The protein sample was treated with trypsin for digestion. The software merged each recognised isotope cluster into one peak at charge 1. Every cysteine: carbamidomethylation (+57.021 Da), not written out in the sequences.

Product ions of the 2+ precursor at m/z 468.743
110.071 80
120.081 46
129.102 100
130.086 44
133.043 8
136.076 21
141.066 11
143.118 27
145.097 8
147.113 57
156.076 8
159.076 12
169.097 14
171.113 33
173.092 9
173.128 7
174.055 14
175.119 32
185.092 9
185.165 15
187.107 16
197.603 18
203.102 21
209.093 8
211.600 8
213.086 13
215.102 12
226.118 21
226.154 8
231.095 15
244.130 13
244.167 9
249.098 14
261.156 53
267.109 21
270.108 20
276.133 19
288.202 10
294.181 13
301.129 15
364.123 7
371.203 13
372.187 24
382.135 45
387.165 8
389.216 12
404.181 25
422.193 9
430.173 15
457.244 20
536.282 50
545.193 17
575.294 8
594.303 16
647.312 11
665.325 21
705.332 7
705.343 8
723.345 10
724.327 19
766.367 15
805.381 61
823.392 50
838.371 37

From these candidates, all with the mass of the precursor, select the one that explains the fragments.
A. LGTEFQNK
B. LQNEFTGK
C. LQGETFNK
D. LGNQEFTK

Select A (LGTEFQNK). Matched b and y ions: 8 for A, 2 for B, 3 for C and 4 for D.

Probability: 99%
Fragment ions: {"129.102": "y1-H2O", "805.381": "y7-H2O", "147.113": "y1", "261.156": "y2", "823.392": "y7", "536.282": "y4", "120.081": "immonium F", "130.086": "y1-NH3", "171.113": "b2", "143.118": "a2", "372.187": "y3-NH3", "665.325": "y5", "766.367": "y6", "371.203": "y3-H2O", "244.130": "y2-NH3", "389.216": "y3", "647.312": "y5-H2O", "244.167": "a3"}